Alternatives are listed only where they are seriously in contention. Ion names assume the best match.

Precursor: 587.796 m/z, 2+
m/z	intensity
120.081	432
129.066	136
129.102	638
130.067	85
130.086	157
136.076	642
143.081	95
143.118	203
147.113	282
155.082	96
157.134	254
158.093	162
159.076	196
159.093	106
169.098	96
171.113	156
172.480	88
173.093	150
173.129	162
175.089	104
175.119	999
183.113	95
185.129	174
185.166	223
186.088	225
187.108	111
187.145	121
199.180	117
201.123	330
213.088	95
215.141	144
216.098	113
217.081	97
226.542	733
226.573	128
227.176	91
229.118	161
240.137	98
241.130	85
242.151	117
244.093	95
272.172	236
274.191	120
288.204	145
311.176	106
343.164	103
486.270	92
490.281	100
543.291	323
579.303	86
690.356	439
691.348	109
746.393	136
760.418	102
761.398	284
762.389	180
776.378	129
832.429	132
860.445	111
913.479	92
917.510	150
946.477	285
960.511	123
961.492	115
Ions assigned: 175.119 -> y1 +R | 486.270 -> y4 +PVD | 543.291 -> y5 +G | 690.356 -> y6 +F | 761.398 -> y7 +A | 832.429 -> y8 +A | 946.477 -> y9 +N | 229.118 -> b2 +VE | 343.164 -> b3 +N | 158.093 -> y1-NH3 | 201.123 -> a2 | 120.081 -> immonium F
ID: VENAAFGPVDR
Confidence in the match: 0.99
Mods: none | Chemical formula: C51H79N15O17 | Bond coverage: 7 of 10 | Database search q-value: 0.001 | Observed mass: 1173.577 Da | Residues whose order the peaks leave open: V1-E2, P8-D10

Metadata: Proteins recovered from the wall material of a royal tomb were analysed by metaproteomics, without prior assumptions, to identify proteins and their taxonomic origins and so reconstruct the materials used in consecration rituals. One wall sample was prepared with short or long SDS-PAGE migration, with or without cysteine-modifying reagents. Sample details: material: tomb wall material. Digestion of the proteins employed trypsin. Instrument used: Orbitrap Exploris 480.